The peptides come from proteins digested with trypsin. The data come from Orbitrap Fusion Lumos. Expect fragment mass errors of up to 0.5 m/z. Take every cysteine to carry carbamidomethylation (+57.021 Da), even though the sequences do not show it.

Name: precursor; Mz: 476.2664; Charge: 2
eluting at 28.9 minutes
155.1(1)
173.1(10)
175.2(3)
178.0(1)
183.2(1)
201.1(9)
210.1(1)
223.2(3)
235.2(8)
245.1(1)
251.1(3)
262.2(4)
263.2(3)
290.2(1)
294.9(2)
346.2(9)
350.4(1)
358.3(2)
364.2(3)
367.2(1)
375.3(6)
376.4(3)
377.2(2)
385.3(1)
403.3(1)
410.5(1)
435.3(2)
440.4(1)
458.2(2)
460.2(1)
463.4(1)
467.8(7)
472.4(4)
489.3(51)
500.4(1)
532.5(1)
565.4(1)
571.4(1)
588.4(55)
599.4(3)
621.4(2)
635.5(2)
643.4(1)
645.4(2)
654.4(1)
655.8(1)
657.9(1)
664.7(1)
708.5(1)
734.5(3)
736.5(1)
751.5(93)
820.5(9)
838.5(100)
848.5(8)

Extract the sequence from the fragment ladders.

The precursor ion at m/z 476.2664 carries charge 2+, so its neutral mass is 950.518 Da.

y ions, from the C-terminus, starting at water plus a proton (19.018):
y1 175.2: +156.2 = R
y2 262.2: +87.0 = S
y3 375.3: +113.1 = L/I
y4 489.3: +114.0 = N
y5 588.4: +99.1 = V
y6 751.5: +163.1 = Y
y7 838.5: +87.0 = S
From the last y ion to the intact peptide (MH+): 113.0 = L/I

b-ion series, N-terminus onward, starting at 1.007 (a proton):
b2 201.1: +200.1 = a gap that may be A + E, or L/I + S, or T + V (this step gives no order)
b3 364.2: +163.1 = Y

The matched sequence, LSYVNLSR, has a theoretical mass of 950.519 Da. These steps cannot tell L from I.

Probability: 99%
Fragment assignments:
- a2, 173.1
- y1, 175.2
- b2, 201.1
- y2, 262.2
- b3-H2O, 346.2
- b3, 364.2
- y3, 375.3
- y4-NH3, 472.4
- y4, 489.3
- y5, 588.4
- y6-NH3, 734.5
- y6, 751.5
- y7-H2O, 820.5
- y7, 838.5